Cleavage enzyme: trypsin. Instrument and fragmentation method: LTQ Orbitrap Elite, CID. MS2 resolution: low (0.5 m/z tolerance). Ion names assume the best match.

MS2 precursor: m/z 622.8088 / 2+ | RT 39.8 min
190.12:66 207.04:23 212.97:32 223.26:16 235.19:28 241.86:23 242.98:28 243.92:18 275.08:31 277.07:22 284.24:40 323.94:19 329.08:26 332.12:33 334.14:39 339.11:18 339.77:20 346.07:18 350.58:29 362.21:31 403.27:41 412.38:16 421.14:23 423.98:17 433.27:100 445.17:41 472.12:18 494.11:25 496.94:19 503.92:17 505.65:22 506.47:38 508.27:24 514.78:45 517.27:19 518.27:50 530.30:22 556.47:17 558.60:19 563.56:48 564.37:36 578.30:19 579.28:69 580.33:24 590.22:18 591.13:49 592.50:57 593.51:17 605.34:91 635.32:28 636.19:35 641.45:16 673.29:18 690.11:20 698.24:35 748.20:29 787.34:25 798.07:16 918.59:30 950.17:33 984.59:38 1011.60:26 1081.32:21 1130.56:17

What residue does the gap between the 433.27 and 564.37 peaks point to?
A difference of 131.10 is observed; it matches methionine (M), residue mass 131.04.

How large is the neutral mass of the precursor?
It is 1243.603 Da, since (m/z − 1.00728) × 2 gives that value.

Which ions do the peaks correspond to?
a2: 207.04
b2: 235.19
y2: 275.08
b3-H2O: 332.12
y3: 346.07
y4: 433.27
b4 or y9-H2O(2+): 496.94
y5: 564.37
y6: 635.32
y10 or b10-NH3: 1081.32

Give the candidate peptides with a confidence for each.
YADM(+15.99)LAMSAKK
Reliability: 0.99